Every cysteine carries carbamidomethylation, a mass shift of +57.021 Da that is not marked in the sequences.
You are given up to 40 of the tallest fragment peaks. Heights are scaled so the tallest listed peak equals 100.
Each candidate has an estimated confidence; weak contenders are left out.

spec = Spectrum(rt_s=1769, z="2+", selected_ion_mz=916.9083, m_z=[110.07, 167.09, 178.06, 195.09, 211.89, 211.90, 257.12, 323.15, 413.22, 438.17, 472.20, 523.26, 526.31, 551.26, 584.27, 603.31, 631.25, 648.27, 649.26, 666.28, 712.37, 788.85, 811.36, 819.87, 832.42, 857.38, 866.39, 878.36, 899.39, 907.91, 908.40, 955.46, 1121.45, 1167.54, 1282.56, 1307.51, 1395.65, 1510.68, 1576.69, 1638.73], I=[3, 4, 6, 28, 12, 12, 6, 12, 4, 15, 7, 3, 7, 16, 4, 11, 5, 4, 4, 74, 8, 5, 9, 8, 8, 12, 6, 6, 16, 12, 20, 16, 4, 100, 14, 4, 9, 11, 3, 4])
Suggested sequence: GHQDLDPDNEGELRHT [99%]
Mods: none | Molecular formula: C74H113N25O30 | Monoisotopic mass: 1831.8085 Da | Precursor error: -3.5 ppm | Protein's organism: Homo sapiens | Observed mass: 1831.802 Da
Fragment assignments:
257.12,y2
413.22,y3
526.31,y4
712.37,y6
955.46,y8
1167.54,y10
584.27,y10^2
1282.56,y11
1395.65,y12
1510.68,y13
1638.73,y14
819.87,y14^2
195.09,b2
323.15,b3
438.17,b4
551.26,b5
666.28,b6
878.36,b8
1121.45,b10
1307.51,b12
1576.69,b14
788.85,b14^2
857.38,b15^2
811.36,y14-17^2
648.27,b6-18
649.26,b6-17
167.09,a2
523.26,a5
907.91,parent-18^2
908.40,parent-17^2
472.20,int(QDLD)
110.07,immonium H

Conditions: In terms of species, the sample is from Homo sapiens. Conditions of this sample: strain: U2OS; material: cells; extract: SUMO-modified peptides enriched; method: Q Exactive HF, unfractionated; fraction: unfractionated. Fragmentation used: HCD.